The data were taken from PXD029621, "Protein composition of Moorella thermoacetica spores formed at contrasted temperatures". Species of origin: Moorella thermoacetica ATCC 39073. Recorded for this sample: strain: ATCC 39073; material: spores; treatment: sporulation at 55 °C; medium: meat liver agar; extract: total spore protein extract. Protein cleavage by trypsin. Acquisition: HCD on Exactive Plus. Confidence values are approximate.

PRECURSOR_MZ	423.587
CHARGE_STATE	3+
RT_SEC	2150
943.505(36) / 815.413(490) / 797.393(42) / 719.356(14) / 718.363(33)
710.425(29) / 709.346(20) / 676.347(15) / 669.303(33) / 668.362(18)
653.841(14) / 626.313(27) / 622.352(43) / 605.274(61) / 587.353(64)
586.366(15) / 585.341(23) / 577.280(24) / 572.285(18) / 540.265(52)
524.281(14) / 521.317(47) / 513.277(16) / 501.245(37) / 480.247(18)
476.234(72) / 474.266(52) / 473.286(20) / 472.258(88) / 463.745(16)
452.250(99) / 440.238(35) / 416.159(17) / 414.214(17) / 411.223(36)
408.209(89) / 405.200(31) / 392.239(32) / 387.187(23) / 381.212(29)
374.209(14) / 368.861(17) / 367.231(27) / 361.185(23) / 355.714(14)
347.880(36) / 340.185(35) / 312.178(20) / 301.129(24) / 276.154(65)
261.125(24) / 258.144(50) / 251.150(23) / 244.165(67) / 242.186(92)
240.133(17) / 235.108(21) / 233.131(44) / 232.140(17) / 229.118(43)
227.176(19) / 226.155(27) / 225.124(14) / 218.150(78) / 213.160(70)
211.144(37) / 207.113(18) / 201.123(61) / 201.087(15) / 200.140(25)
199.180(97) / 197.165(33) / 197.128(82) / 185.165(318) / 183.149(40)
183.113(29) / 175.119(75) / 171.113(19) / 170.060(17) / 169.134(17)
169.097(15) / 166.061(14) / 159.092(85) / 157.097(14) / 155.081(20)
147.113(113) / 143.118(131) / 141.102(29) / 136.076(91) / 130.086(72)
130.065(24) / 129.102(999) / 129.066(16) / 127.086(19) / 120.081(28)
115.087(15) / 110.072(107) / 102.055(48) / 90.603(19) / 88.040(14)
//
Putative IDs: {"VLIKPLEAEEK": "secure"}
Modified residues: none
Calculated mass: 1267.7388 Da
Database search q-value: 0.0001
Order not shown by the fragments: none
Labelled peaks: 147.113: y1 +K, 276.154: y2 +E, 405.200: y3 +E, 476.234: y4 +A, 605.274: y5 +E, 718.363: y6 +L, 815.413: y7 +P, 408.209: y7++, 943.505: y8 +K, 472.258: y8++, 585.341: y10++ +LI, 213.160: b2 +VL, 129.102: y1-H2O, 130.086: y1-NH3, 258.144: y2-H2O, 387.187: y3-H2O, 463.745: y8-NH3++, 185.165: a2, 340.185: internal PLE, 411.223: internal PLEA, 540.265: internal PLEAE, 669.303: internal PLEAEE, 102.055: Imm-E